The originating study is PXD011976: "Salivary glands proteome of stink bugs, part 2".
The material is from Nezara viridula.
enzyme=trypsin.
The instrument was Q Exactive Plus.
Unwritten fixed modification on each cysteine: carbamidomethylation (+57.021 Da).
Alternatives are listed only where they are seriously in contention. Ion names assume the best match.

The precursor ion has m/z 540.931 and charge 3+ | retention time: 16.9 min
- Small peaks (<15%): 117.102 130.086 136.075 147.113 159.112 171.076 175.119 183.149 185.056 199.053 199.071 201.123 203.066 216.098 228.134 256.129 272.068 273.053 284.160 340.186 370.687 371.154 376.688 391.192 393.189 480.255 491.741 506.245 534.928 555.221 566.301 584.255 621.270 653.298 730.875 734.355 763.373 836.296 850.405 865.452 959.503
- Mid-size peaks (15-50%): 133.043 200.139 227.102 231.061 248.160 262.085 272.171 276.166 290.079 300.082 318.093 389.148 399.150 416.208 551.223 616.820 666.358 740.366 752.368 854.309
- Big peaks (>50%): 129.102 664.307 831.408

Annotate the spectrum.
  147.113 y1 +K
  248.160 y2 +T
  506.245 y4 +EE
  621.270 y5 +D
  734.355 y6 +L
  831.408 y7 +P
  416.208 y7++
  959.503 y8 +K
  480.255 y8++
  566.301 y10++ +TA
  616.820 y11++ +T
  666.358 y12++ +V
  730.875 y13++ +E
  290.079 b2 +CE
  389.148 b3 +V
  129.102 y1-H2O
  130.086 y1-NH3
  272.068 b2-H2O
  133.043 a1
  262.085 a2
  534.928 parent-H2O+++
  584.255 int(PLDEE)

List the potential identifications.
CEVTTAKPLDEETK - almost certain, 99%

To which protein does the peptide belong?
Oligomycin sensitivity conferral protein (NEZAVI_LOCUS1067, A0A9P0H1H8), residues 136 to 149.

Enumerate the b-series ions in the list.
b2 and b3.

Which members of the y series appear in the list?
y1, y2, y4, y5, y6, y7, y8, y10, y11, y12 and y13.

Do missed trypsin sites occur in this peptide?
No site was missed.